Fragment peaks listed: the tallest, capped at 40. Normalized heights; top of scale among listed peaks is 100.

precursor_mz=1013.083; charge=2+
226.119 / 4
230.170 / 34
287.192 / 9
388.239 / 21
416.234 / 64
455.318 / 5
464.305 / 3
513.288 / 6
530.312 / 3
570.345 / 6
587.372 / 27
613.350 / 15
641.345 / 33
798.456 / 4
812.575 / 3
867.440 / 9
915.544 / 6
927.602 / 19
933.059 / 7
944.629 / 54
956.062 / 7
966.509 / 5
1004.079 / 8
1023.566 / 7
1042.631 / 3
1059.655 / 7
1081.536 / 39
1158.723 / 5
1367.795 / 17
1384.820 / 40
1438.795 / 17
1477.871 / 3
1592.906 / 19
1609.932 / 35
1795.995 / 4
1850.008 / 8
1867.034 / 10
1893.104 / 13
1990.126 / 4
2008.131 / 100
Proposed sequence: (+229.16)-GEPQPEVDK(+229.16)PK(+229.16)N
Assignment confidence: 0.99
Calculated monoisotopic mass: 2024.1511 Da; Explained intensity: 76%; Cleavages seen: 9 of 11; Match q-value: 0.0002; Order not fixed by the main ion series: P5-E6, P10-K11
Peak labels: internal PQ 226.12, cleaved tag 230.17, b1 287.19, a2 388.24, b2 416.23, internal K(+229.16)P 455.32, b3 513.29, y3-NH3 570.35, y3 587.37, a4 613.35, b4 641.35, internal PEVDK(+229.16) 798.46, internal K(+229.16)PK(+229.16) 812.58, b6 867.44, y4-NH3 927.60, y4 944.63, b7 966.51, precursor-H2O++ 1004.08, y5-NH3 1042.63, y5 1059.66, b8 1081.54, y6 1158.72, y8-NH3 1367.80, y8 1384.82, b9 1438.80, y10-NH3 1592.91, y10 1609.93, b11 1893.10

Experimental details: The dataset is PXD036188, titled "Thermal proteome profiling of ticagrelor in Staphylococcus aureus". The sample material stems from Staphylococcus aureus. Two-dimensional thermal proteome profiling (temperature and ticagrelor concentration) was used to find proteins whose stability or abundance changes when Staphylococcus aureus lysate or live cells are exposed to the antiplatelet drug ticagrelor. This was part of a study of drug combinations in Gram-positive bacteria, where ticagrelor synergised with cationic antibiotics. The sample: tmt mix: ticagrelor doses and temperatures (2D thermal proteome profiling). Proteolysis: trypsin. Instrument for these spectra: Q Exactive.